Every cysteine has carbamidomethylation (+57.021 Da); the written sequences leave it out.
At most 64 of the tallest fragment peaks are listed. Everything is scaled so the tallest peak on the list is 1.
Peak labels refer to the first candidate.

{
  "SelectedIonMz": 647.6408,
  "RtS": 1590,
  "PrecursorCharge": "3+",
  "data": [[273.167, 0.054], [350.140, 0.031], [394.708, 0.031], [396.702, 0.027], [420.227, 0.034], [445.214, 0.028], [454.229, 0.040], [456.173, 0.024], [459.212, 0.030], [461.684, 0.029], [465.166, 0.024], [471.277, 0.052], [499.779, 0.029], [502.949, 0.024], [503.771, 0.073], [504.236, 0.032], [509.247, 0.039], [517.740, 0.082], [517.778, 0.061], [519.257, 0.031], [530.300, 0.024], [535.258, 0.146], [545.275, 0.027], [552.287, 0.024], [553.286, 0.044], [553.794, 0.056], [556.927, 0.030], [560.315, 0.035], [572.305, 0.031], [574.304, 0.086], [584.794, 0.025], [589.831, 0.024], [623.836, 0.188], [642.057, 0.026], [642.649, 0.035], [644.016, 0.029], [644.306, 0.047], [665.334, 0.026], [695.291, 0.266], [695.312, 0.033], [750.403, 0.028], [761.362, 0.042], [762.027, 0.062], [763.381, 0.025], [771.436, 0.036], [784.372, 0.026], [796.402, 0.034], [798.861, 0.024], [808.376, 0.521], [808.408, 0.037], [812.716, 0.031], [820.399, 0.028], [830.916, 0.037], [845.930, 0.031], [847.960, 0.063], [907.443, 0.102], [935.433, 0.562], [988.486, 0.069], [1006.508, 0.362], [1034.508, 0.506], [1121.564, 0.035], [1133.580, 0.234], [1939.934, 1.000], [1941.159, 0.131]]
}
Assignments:
y4: 420.227
y5 +D: 535.258
y6 +C: 695.291
y7 +L: 808.376
y8 +V: 907.443
y8++: 454.229
y9 +V: 1006.508
y10 +D: 1121.564
b4: 471.277
b7 +EGY: 820.399
b8 +D: 935.433
b9 +V: 1034.508
b10 +V: 1133.580
b11++ +L: 623.836
b13++ +CD: 761.362
y8-H2O++: 445.214
y9-H2O: 988.486
b8-H2O++: 459.212
b9-NH3++: 509.247
EGY internal: 350.140
EGYD internal: 465.166
ID: RGKEEGYDVVLCDTSGR - 0.90
Elemental formula: C79H129N25O30S; Calculated mass: 1939.9058 Da; Intensity explained: 56%; Backbone bonds with an ion: 8 of 16

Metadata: Organism: Arabidopsis thaliana. Recorded for this sample: material: seedlings; time: 10 days; extract: anti-GFP immunoprecipitation. The digesting enzyme was trypsin. The fragmentation method was CID, and the measurements were made on timsTOF Pro.